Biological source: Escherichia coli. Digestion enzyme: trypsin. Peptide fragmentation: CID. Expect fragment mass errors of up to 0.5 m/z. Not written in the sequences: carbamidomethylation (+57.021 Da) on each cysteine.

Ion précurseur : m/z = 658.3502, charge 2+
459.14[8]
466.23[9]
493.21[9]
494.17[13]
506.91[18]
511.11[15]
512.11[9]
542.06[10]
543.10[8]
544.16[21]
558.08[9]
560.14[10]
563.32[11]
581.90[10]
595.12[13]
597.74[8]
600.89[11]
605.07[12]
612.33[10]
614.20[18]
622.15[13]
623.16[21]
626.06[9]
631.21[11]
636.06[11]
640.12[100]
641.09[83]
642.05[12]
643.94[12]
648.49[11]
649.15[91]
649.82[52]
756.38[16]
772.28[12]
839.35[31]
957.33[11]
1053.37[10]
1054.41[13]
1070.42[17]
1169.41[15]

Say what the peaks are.
459.14  b4
542.06  b5-H2O
544.16  y5
560.14  b5
631.21  a6
649.15  prec-H2O++
756.38  y7
772.28  b7
957.33  b9
1053.37  b10-NH3
1070.42  b10
1169.41  b11

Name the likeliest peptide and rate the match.
[Gln->pyro-Glu]-QAM[Oxidation]ETVINALVK (0.99)

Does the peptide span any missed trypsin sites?
Missed sites: 0.

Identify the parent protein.
Fumarase D (fumD, P0ACX7), residues 58 to 69.

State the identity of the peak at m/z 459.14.
Ion: b4. m/z: 459.14. Corresponds to the first 4 residues (QAME), charge 1+.

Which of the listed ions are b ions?
b4, b5, b7, b9, b10 and b11.